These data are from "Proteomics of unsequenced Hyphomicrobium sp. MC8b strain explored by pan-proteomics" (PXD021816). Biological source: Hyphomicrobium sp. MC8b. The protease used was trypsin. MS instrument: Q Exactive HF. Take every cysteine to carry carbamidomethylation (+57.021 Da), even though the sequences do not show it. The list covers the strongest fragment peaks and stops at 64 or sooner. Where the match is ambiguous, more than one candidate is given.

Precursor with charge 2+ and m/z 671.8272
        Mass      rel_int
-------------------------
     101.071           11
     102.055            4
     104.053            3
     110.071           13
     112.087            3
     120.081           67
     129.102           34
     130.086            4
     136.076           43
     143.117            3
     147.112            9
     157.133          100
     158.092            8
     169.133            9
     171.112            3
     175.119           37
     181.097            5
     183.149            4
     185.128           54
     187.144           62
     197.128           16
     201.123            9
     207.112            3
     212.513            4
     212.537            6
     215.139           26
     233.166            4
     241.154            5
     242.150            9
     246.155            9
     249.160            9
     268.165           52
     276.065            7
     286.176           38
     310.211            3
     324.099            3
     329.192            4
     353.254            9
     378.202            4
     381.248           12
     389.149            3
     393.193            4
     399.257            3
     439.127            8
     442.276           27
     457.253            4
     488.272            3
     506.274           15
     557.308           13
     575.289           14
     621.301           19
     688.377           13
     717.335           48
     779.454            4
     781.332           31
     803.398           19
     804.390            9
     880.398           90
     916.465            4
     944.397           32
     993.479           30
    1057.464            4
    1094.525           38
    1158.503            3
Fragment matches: 175.12 y(1), 246.16 y(2), 393.19 y(3), 506.27 y(4), 621.30 y(5), 781.33 y(6), 944.40 y(7), 185.13 b(2), 286.18 b(3), 399.26 b(4), 158.09 y(1)-NH3, 329.19 y(3)-CH4SO, 442.28 y(4)-CH4SO, 717.34 y(6)-CH4SO, 880.40 y(7)-CH4SO, 993.48 y(8)-CH4SO, 1094.53 y(9)-CH4SO, 268.17 b(3)-H2O, 381.25 b(4)-H2O, 157.13 a(2), 187.14 int. IT-CO, 197.13 int. IT-H2O, 215.14 int. IT, 276.07 int. CD, 324.10 int. YC, 378.20 int. TLY, 389.15 int. CDL, 439.13 int. YCD, 104.05 Imm-M, 112.09 Imm-R-NH3, 136.08 Imm-Y
Sequence: AITLYCDLM(+15.99)AR
Probability correct: 99%
Elemental formula: C57H95N15O18S2
Theoretical neutral mass: 1341.6421 Da
Error: -1.7 ppm
Intensity explained: 73%
Bonds covered: 9 of 10